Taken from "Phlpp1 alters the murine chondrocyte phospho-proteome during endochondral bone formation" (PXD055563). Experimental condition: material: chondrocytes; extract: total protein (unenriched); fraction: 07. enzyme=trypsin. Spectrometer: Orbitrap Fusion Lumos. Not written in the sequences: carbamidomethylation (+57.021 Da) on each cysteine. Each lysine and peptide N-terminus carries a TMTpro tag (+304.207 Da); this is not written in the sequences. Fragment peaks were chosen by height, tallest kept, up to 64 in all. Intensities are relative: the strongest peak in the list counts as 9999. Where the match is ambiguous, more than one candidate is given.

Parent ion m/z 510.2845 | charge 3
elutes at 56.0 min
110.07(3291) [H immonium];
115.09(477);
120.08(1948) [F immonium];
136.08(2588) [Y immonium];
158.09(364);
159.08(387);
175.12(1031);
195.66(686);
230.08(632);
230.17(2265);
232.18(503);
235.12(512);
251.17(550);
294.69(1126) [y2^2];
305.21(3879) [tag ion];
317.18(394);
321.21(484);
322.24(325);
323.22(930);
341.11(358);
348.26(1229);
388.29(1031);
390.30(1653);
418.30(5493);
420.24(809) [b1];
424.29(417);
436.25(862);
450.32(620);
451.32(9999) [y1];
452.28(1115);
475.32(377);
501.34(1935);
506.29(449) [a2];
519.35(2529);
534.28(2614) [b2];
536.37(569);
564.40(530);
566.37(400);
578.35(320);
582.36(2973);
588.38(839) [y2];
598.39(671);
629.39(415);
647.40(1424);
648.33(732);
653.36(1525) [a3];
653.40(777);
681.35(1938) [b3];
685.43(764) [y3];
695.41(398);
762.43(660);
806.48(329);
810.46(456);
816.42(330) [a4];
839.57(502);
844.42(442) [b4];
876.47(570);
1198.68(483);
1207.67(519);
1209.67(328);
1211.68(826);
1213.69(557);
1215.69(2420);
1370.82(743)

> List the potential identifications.
1. DNFYPHK	near certain, 98%

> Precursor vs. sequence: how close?
Calculation gives m/z 510.2850, hence an error of -0.9 ppm.